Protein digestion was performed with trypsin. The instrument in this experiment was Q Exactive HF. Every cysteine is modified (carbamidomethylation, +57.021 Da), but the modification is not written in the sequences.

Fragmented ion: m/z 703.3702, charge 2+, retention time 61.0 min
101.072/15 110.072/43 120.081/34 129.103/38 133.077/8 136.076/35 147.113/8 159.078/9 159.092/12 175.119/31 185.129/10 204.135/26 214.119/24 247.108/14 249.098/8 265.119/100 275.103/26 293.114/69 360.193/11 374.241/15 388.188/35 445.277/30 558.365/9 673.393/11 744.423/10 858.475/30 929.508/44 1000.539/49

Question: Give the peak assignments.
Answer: 147.11 -> y1 +K, 204.14 -> y2 +G, 374.24 -> y4 +GL, 445.28 -> y5 +A, 558.37 -> y6 +I, 673.39 -> y7 +D, 744.42 -> y8 +A, 858.48 -> y9 +N, 929.51 -> y10 +A, 1000.54 -> y11 +A, 293.11 -> b2 +EY, 129.10 -> y1-H2O, 275.10 -> b2-H2O, 388.19 -> b3-H2O, 265.12 -> a2, 185.13 -> internal-LA, 136.08 -> imm(Y)

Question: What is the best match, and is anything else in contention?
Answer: EYLAANADIAGLGK
Assignment confidence: near certain
Alternatives: n/a

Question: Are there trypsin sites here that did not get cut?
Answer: No missed cleavages.

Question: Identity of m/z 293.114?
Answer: m/z 293.114 is b2: the first 2 residues (EY), charge 1+.

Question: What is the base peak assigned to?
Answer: Ion a2 is the peak at m/z 265.119: the first 2 residues (EY), charge 1+, minus CO.

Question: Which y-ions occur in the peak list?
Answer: y1, y2, y4, y5, y6, y7, y8, y9, y10 and y11.